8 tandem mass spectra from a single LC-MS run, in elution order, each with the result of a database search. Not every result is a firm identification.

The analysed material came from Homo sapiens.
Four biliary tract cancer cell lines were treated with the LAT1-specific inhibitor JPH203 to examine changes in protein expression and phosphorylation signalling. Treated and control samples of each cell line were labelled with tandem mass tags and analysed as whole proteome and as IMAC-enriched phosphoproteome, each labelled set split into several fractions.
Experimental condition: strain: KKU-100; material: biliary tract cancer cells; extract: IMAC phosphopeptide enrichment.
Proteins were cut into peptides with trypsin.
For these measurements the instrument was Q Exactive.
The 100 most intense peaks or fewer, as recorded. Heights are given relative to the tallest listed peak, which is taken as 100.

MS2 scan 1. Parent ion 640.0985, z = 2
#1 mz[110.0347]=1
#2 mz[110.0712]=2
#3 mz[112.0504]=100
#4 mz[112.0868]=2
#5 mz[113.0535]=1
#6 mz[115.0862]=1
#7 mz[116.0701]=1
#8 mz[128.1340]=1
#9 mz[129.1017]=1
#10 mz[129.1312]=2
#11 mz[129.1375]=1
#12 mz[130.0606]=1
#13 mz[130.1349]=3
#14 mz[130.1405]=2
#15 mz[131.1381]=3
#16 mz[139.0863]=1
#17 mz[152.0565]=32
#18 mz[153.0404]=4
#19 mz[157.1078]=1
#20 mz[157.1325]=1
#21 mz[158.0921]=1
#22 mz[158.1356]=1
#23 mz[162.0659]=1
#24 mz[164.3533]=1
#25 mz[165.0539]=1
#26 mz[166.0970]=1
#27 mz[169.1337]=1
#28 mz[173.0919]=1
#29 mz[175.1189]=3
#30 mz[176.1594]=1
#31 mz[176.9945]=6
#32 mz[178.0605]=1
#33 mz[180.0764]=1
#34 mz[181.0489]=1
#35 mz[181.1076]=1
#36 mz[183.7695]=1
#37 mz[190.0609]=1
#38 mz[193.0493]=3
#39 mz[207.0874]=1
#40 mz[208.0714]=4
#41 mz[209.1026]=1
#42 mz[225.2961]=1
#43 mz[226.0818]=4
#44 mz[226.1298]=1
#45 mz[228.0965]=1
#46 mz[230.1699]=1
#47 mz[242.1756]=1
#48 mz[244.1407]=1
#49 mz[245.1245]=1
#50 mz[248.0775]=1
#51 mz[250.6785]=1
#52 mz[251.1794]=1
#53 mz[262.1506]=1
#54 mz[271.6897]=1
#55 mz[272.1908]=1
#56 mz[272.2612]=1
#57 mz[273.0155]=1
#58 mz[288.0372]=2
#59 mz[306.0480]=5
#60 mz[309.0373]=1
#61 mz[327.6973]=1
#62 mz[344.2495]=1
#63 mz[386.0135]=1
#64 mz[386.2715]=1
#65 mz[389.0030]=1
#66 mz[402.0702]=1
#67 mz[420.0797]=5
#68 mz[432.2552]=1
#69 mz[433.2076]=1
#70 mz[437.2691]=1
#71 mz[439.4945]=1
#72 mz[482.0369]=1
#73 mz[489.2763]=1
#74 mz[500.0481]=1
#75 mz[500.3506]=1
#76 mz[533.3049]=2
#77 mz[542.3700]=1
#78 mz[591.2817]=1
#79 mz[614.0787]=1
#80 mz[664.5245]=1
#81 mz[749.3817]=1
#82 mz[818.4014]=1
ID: unidentified

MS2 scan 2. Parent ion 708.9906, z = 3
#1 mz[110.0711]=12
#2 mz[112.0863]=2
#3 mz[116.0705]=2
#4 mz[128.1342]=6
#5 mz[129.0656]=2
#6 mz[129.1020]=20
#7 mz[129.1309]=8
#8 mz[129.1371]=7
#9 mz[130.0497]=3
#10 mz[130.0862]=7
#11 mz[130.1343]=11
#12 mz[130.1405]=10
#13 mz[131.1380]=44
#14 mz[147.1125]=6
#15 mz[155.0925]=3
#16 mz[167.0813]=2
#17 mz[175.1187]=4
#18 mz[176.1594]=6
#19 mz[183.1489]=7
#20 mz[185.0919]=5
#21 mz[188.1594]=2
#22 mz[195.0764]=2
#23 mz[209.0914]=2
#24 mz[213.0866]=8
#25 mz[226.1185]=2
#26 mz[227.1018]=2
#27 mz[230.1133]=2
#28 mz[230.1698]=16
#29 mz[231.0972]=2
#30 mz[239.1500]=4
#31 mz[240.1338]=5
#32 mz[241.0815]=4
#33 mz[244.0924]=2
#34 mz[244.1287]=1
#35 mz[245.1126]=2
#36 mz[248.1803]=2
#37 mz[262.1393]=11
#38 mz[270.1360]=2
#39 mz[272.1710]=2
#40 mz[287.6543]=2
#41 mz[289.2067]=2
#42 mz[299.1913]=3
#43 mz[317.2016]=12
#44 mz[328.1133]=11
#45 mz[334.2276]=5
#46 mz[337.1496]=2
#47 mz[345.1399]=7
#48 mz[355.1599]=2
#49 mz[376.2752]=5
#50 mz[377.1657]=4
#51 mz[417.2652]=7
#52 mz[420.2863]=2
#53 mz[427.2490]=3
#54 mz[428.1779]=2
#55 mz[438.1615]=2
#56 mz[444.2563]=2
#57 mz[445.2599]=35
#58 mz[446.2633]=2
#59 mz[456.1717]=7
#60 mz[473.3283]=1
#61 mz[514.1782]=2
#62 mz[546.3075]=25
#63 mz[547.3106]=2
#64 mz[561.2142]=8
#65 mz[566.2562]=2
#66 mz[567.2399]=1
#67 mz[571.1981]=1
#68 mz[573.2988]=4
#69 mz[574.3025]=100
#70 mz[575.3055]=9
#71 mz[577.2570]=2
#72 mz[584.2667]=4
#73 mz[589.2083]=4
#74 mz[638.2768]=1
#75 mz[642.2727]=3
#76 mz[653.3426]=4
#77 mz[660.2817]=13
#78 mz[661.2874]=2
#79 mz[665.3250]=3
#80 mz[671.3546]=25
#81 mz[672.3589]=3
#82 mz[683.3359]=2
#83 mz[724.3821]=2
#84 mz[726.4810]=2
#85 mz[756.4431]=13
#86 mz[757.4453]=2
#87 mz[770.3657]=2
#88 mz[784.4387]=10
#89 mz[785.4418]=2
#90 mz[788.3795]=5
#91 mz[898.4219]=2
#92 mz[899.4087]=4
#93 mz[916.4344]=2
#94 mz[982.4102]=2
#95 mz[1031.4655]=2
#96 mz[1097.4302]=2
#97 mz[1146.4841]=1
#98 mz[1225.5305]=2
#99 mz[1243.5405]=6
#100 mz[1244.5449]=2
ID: no confident match

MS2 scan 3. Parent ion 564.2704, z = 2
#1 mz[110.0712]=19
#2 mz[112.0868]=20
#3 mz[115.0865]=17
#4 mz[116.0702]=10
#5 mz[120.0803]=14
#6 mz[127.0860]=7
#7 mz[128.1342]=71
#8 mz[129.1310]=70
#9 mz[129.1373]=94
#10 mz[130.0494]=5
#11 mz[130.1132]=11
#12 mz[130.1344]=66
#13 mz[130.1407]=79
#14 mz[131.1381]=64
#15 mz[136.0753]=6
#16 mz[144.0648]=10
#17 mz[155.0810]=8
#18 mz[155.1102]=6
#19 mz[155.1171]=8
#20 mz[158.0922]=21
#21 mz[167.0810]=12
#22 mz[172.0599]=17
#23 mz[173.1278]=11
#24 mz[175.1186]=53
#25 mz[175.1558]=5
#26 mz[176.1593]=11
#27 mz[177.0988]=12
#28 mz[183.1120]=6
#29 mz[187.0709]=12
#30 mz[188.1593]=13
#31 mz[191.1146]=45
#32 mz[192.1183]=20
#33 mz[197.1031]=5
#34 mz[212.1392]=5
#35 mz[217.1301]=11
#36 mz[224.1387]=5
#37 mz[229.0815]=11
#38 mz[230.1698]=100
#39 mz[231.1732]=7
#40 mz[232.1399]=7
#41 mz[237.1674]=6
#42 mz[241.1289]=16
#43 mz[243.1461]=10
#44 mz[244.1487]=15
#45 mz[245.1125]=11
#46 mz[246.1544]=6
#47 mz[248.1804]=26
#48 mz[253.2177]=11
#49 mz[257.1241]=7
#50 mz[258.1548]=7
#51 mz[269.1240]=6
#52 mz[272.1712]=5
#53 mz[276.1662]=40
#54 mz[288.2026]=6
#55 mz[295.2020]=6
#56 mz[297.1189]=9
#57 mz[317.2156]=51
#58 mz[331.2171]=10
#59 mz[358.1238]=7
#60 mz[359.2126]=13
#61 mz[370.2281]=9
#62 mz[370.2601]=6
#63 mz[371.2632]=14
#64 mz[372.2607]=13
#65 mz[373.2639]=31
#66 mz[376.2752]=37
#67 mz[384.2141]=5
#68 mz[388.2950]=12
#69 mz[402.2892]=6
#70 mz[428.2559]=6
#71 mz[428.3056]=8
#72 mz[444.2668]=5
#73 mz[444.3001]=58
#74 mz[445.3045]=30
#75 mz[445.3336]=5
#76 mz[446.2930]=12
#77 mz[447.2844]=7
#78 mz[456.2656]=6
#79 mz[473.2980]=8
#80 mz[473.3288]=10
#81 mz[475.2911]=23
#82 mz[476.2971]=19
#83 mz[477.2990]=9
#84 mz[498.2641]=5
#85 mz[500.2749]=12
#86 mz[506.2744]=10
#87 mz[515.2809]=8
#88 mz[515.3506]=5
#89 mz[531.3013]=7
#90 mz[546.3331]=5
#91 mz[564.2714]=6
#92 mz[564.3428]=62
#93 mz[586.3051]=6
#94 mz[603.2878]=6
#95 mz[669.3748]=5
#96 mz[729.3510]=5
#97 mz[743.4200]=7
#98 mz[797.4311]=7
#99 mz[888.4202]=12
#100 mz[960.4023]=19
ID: none found

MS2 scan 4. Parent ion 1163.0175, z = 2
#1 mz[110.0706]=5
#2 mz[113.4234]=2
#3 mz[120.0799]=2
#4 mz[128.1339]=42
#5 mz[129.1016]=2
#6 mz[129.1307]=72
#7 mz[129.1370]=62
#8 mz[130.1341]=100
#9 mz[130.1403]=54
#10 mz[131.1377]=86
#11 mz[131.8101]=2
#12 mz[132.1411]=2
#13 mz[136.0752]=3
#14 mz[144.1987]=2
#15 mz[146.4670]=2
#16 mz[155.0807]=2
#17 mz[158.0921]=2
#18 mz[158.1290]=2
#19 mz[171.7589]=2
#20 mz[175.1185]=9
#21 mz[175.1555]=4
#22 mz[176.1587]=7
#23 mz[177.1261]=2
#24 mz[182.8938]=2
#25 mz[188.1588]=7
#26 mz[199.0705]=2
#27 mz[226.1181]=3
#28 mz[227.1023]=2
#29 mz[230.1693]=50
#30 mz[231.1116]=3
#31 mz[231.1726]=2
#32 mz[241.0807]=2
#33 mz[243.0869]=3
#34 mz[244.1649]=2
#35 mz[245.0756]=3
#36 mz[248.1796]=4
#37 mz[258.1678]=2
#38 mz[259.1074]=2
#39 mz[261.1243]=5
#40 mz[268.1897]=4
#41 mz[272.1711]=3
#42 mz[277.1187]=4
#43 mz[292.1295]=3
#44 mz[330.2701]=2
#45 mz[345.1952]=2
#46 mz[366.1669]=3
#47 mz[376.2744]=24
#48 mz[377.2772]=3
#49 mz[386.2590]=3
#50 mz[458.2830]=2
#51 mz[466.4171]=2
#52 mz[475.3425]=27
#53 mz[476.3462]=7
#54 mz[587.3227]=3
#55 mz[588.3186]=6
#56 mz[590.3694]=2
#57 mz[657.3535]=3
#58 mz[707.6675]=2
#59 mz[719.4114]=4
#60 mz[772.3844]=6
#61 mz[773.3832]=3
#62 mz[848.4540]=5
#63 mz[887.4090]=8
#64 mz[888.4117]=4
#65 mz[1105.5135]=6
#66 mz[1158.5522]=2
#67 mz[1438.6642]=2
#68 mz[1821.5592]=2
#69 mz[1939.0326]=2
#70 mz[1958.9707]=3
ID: unidentified

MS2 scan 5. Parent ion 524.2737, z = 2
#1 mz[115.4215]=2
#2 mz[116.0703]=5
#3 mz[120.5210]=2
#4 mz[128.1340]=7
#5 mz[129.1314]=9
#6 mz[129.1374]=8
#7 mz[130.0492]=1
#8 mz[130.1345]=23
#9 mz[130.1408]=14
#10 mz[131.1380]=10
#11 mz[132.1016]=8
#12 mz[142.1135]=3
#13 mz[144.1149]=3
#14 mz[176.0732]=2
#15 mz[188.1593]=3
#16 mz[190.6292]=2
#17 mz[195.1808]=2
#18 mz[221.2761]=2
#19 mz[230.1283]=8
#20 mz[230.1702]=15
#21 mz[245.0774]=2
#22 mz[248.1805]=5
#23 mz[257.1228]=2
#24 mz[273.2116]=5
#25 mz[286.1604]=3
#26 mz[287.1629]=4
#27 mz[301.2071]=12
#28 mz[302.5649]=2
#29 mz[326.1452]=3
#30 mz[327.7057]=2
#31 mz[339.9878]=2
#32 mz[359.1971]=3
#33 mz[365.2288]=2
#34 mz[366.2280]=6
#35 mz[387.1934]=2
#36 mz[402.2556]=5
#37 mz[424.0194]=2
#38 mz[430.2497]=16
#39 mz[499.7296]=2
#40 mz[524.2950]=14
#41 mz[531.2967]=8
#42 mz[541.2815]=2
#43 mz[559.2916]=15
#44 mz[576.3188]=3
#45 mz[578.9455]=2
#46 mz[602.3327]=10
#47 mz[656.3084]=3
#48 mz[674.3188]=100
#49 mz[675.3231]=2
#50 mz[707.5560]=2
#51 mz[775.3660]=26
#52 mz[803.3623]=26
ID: unassigned

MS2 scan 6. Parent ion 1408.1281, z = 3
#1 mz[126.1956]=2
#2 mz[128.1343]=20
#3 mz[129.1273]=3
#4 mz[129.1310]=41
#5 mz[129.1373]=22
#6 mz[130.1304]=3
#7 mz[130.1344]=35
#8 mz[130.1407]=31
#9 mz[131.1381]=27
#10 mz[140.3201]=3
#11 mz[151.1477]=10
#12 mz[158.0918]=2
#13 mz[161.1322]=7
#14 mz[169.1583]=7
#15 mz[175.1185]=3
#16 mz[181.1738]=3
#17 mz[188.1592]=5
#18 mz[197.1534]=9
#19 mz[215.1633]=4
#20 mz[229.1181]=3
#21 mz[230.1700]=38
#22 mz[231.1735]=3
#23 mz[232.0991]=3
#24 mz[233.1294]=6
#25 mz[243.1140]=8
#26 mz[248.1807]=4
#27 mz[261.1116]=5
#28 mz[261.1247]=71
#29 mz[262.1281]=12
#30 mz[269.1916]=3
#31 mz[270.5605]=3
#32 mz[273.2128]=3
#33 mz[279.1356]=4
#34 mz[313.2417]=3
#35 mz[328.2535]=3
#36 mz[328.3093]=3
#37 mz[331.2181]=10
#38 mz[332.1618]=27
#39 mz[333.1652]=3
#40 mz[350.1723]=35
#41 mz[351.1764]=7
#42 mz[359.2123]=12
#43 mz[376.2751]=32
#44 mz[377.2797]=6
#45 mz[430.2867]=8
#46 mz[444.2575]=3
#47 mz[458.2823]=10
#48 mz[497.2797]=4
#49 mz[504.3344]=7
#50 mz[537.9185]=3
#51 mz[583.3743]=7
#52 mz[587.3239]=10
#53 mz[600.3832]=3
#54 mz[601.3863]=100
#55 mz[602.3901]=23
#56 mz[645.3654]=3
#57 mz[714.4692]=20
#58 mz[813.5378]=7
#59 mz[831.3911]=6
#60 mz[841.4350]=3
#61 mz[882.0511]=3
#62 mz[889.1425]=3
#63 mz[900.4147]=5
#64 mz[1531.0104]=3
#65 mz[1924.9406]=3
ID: none found

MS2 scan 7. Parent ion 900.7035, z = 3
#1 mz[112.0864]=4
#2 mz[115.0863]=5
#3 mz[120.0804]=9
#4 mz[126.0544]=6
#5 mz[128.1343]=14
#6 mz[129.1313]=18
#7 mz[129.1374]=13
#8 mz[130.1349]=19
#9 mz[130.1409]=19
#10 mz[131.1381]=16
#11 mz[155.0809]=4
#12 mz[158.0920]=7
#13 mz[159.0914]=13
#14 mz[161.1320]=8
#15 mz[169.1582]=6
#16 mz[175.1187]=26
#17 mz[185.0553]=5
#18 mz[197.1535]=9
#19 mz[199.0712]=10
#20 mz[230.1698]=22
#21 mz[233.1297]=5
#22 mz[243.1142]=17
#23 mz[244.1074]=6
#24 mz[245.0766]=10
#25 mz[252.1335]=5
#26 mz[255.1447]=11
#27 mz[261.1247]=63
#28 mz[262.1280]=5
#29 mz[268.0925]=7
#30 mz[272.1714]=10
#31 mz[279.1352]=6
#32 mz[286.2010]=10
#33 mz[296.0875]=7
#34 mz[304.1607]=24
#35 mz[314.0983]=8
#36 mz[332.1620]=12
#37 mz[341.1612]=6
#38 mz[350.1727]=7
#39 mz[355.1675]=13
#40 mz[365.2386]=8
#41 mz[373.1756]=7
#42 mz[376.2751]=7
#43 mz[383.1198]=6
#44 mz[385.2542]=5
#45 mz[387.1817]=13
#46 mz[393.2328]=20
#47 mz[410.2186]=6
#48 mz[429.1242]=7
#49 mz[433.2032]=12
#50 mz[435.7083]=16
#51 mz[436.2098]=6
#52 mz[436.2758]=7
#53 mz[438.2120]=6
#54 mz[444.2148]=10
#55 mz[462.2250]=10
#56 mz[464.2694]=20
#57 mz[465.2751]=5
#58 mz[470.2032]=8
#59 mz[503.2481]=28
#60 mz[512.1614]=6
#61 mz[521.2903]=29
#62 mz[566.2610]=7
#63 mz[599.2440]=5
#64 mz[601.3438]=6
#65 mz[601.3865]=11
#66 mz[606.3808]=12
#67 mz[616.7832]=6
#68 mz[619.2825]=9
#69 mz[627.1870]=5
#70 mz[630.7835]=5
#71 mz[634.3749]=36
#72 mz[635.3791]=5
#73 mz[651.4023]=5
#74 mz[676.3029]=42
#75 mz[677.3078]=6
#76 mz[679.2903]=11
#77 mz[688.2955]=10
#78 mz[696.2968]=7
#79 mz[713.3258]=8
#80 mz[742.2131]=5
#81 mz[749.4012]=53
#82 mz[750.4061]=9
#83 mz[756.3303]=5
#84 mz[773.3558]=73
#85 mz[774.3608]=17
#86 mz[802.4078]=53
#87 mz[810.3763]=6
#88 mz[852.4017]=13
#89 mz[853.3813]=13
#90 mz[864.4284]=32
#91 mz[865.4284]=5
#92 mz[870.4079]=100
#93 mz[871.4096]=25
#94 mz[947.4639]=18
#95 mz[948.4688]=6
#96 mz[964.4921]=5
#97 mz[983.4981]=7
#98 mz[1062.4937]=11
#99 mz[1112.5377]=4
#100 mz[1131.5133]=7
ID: not identified

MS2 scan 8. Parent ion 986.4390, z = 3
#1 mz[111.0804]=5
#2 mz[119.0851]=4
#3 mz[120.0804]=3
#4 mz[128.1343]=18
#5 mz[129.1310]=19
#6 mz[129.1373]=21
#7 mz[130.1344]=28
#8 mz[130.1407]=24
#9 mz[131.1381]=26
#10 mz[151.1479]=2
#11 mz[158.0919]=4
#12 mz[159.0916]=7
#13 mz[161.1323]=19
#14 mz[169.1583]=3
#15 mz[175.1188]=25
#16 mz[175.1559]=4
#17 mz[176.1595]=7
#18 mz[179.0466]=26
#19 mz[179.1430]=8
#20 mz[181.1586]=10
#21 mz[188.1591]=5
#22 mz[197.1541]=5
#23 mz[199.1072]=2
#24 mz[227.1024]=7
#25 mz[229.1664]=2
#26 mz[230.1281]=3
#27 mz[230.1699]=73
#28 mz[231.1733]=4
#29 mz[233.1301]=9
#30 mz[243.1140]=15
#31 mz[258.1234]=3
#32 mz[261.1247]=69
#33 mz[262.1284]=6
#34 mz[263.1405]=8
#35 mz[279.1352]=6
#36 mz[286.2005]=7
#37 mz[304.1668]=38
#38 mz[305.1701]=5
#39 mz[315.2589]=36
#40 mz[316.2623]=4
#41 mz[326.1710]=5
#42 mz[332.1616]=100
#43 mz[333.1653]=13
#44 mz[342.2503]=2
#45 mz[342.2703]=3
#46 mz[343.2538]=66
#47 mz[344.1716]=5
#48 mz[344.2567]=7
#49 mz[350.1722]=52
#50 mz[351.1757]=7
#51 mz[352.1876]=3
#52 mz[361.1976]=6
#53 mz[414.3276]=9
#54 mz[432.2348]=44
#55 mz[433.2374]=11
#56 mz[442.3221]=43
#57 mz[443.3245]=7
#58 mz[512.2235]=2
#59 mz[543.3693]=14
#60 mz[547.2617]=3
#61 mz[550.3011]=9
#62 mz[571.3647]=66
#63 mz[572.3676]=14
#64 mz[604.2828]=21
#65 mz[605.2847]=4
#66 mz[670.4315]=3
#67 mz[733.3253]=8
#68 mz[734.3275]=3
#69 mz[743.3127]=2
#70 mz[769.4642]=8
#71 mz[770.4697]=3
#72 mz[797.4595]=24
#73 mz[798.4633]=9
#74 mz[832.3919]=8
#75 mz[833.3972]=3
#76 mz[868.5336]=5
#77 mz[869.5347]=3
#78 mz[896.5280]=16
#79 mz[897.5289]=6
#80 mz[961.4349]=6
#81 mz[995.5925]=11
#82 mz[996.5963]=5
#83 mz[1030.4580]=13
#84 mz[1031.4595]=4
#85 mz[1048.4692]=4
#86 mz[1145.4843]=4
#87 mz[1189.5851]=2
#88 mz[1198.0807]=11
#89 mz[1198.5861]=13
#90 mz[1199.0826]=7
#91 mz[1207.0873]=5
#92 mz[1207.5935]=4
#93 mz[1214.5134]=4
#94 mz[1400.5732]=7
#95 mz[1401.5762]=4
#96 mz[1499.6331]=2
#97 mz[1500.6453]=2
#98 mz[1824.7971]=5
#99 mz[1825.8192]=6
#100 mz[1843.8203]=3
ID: unidentified